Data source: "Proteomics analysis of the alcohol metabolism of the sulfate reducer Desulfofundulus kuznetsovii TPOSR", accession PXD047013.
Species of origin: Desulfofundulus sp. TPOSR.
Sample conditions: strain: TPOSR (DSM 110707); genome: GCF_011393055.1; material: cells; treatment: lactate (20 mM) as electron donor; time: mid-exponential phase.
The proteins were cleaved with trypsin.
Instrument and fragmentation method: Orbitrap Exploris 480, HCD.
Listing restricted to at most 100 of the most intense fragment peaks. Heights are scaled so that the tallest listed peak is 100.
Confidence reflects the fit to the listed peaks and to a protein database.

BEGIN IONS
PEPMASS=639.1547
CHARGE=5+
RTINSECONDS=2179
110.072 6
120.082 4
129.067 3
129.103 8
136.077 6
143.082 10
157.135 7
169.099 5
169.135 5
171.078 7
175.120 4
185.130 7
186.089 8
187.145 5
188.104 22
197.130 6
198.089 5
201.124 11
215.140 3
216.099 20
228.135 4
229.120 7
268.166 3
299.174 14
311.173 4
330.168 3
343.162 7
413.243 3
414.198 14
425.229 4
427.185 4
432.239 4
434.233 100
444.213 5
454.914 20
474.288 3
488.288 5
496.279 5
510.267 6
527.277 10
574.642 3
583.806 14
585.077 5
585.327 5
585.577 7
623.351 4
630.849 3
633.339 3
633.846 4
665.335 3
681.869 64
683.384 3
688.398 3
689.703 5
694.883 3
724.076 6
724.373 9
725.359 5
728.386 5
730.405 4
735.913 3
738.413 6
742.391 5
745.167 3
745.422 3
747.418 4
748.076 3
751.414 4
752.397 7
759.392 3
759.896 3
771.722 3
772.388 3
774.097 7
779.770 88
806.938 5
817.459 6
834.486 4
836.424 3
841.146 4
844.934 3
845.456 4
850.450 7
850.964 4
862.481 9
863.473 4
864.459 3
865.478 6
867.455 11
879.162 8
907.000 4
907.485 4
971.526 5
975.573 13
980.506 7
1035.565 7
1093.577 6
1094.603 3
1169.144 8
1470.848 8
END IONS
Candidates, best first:
1) NTLDINAIPAVKELSHLPVIADPSHGTGRR, probability 99%
Modified residues: none | Chemical formula: C139H231N43O43 | Theoretical neutral mass: 3190.7211 Da | Order not shown by the fragments: N1-T2, L3-D4, A10-V11, I20-D22, P23-R29
Ion assignments:
110.072	immonium H
157.135	int(AI-CO)
169.099	int(PA)
169.135	int(PV-CO)
175.120	y1
185.130	int(AI)
186.089	int(NA)
187.145	int(TL-CO)
188.104	a2
197.130	int(PV)
198.089	b2-H2O
201.124	int(LS)
215.140	int(TL)
216.099	b2
228.135	int(IN)
229.120	int(LD)
268.166	int(PAV)
299.174	int(INA)
311.173	b3-H2O
330.168	int(TLD)
343.162	int(DIN)
414.198	int(DINA)
425.229	y8-H2O^2+
427.185	b4-NH3
434.233	y8^2+
444.213	b4
454.914	y13^3+
496.279	int(PVIAD)
583.806	y11^2+
633.339	y12^2+
633.846	y12^2+ iso1
681.869	y13^2+
724.373	b7-H2O
725.359	b7-NH3
738.413	y14^2+
747.418	y21^3+
752.397	y7-H2O
779.770	y22^3+
806.938	y15^2+
817.459	y23^3+
841.146	y24^3+
850.450	y16^2+
867.455	y8
879.162	y25^3+
907.000	y17^2+
971.526	y18^2+
1035.565	y19^2+
1169.144	y22^2+